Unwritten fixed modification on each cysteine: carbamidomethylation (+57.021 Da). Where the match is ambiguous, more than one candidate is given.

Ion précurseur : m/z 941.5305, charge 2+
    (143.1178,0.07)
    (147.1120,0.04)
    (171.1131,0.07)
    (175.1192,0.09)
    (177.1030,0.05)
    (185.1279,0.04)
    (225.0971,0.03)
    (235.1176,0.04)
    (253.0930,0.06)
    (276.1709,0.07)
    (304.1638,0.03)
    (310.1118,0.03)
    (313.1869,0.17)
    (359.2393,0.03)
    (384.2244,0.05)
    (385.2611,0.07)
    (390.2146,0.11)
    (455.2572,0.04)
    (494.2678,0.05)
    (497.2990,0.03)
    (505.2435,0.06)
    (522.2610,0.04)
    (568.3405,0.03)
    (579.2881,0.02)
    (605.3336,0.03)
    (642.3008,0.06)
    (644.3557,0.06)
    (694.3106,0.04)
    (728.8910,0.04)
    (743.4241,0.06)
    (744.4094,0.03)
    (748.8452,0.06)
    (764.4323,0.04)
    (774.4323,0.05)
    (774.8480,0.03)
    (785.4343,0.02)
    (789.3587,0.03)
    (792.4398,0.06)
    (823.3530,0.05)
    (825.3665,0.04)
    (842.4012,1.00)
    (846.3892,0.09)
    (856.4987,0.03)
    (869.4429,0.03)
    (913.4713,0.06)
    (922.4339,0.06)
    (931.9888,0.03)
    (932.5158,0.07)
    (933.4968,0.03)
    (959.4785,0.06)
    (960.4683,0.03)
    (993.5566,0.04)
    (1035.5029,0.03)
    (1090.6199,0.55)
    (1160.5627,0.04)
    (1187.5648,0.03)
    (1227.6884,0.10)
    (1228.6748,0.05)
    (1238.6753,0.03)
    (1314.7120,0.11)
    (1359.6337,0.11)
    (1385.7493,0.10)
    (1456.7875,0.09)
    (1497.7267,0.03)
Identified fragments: 175.1192 -> y1; 185.1279 -> b2; 313.1869 -> b3; 384.2244 -> int. AQLA; 385.2611 -> y3; 497.2990 -> b5; 568.3405 -> b6; 644.3557 -> y5; 728.8910 -> y13++; 743.4241 -> y6; 774.4323 -> b8-H2O; 785.4343 -> y14++; 792.4398 -> b8; 856.4987 -> y7; 932.5158 -> p-H2O++; 993.5566 -> y8; 1090.6199 -> y9; 1227.6884 -> y10; 1314.7120 -> y11; 1385.7493 -> y12; 1456.7875 -> y13
Top hit: IAQLAASHPHLVCVPIR
Confidence: confident
PTMs: only the fixed ones
Molecular formula: C84H140N26O21S
Calculated monoisotopic mass: 1881.0407 Da
Matched intensity: 39%
Cleavages seen: 13 of 16
Observed mass: 1881.046 Da
Order taken from the database: I1-A2, C13-V14, P15-I16
Probable co-eluting peptide: AVVDHGDEVIGFHDGWK (2+, m/z 940.95): 147.1120 -> y1; 171.1131 -> b2; 390.2146 -> y3; 505.2435 -> y4; 579.2881 -> b6; 642.3008 -> y5; 823.3530 -> b8; 846.3892 -> y7; 959.4785 -> y8; 1359.6337 -> y12

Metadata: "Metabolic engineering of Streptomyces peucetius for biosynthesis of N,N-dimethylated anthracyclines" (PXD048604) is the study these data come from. Taxon: Streptomyces peucetius subsp. caesius. For digestion, trypsin was used. Spectra from Q Exactive HF, fragmentation method HCD.